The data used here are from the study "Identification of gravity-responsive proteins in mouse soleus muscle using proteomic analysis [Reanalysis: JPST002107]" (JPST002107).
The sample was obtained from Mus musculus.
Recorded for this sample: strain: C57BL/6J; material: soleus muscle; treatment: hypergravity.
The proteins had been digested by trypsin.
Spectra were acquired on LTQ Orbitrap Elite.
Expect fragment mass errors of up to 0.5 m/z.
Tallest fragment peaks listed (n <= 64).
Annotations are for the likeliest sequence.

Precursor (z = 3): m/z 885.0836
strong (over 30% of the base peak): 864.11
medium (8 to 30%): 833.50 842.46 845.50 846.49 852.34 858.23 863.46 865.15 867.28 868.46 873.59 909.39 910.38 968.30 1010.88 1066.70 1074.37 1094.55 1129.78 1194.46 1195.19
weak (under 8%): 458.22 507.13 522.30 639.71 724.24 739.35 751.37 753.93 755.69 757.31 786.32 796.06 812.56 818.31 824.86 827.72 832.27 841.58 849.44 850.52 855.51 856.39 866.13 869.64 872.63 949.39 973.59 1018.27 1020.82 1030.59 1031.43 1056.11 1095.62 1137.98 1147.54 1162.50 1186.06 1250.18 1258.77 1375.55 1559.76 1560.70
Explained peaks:
- b(4), 507.13
- y(4), 522.30
- y(11)^2+, 639.71
- b(6)-H2O, 739.35
- y(6), 751.37
- y(13)^2+, 753.93
- b(6), 757.31
- y(14)^2+, 818.31
- y(7), 852.34
- b(7), 858.23
- b(14)-H2O^2+, 864.11
- y(8), 909.39
- y(8) isotope, 910.38
- b(8), 1018.27
- y(17)^2+, 1030.59
- b(18)^2+, 1066.70
- y(18)^2+, 1074.37
- y(9), 1094.55
- y(19)^2+, 1137.98
- b(9), 1147.54
- y(20)^2+, 1194.46
- y(21)^2+, 1258.77
- b(11), 1375.55
- b(13), 1559.76
- b(13) isotope, 1560.70
Best candidate: HQIQSYTC[Carbamidomethyl]EIDALK[Carbamidomethyl]GTNDSLM[Oxidation]R (prob. 90%)
Modified residues: carbamidomethylation on C8, carbamidomethylation on K14 and oxidation on M21 | Intensity explained: 47% | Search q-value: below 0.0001 | Organism: Mus musculus | Observed mass: 2652.229 Da